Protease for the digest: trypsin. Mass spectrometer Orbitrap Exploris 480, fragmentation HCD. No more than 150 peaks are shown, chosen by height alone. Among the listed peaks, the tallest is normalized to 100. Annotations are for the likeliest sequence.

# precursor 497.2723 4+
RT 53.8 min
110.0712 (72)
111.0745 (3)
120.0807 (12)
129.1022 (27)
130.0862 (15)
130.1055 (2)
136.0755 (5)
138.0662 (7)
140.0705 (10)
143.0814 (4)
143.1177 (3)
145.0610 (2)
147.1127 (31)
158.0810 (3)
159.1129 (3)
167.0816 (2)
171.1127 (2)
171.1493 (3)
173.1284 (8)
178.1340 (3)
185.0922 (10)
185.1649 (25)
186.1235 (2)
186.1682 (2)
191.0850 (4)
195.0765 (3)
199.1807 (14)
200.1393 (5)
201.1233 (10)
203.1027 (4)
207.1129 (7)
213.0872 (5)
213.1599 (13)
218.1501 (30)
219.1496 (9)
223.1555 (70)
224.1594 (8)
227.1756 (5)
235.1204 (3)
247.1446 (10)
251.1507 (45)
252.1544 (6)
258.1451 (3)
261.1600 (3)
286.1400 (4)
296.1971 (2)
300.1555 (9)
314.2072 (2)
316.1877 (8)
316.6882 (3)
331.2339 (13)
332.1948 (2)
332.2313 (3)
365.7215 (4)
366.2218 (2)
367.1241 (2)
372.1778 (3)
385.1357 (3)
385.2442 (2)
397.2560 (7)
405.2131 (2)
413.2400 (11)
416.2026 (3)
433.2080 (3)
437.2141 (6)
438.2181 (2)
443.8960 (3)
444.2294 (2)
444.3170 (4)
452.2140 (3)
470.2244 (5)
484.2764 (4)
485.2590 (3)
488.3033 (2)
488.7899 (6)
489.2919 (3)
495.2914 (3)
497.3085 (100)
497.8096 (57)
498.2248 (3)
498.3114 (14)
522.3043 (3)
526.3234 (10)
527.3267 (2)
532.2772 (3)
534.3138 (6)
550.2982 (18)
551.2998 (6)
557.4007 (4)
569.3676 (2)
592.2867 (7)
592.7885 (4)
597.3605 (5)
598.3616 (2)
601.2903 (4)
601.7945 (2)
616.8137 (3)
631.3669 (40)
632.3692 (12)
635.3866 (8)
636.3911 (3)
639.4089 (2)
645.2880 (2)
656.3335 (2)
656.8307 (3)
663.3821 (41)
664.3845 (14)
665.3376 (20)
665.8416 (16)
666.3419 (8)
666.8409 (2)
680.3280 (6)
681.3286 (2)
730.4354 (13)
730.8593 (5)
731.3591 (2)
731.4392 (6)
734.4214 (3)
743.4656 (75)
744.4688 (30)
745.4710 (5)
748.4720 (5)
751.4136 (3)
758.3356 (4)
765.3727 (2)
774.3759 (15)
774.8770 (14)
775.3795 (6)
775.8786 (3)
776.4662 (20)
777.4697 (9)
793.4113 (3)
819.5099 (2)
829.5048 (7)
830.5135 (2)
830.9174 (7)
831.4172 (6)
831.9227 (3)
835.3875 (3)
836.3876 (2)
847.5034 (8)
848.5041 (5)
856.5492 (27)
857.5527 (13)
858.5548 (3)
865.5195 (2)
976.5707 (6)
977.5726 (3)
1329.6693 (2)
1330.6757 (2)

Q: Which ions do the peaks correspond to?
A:
147.1127: y(1)
332.2313: y(3)
495.2914: y(4)
616.8137: y(10)^2
1329.6693: y(11)
665.3376: y(11)^2
443.8960: y(11)^3
730.8593: y(12)^2
774.3759: y(13)^2
830.9174: y(14)^2
213.1599: b(2)
129.1022: y(1)-H2O
130.0862: y(1)-NH3
656.3335: y(11)-H2O^2
656.8307: y(11)-NH3^2
765.3727: y(13)-H2O^2
185.1649: a(2)
296.1971: internal ILS-H2O
314.2072: internal ILS
110.0712: immonium H
136.0755: immonium Y
111.0745: immonium H M+1
130.1055: y(1)-H2O M+1
186.1682: a(2) M+1
444.2294: y(11)^3 M+1
665.8416: y(11)^2 M+1
666.3419: y(11)^2 M+2
666.8409: y(11)^2 M+3
731.3591: y(12)^2 M+1
774.8770: y(13)^2 M+1
775.3795: y(13)^2 M+2
775.8786: y(13)^2 M+3
831.4172: y(14)^2 M+1
831.9227: y(14)^2 M+2
1330.6757: y(11) M+1

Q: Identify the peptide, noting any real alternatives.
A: IVILSMPMSRPEHYGKK (0.99)
Further peaks fit a co-eluting peptide: HIGELLLAK (2+), giving y(2) 218.1501, b(2) 251.1507, y(3) 331.2339, b(4) 437.2141, y(4) 444.3170, b(5) 550.2982, y(5) 557.4007, b(6) 663.3821, y(7) 743.4656, b(7) 776.4662, b(8) 847.5034, y(8) 856.5492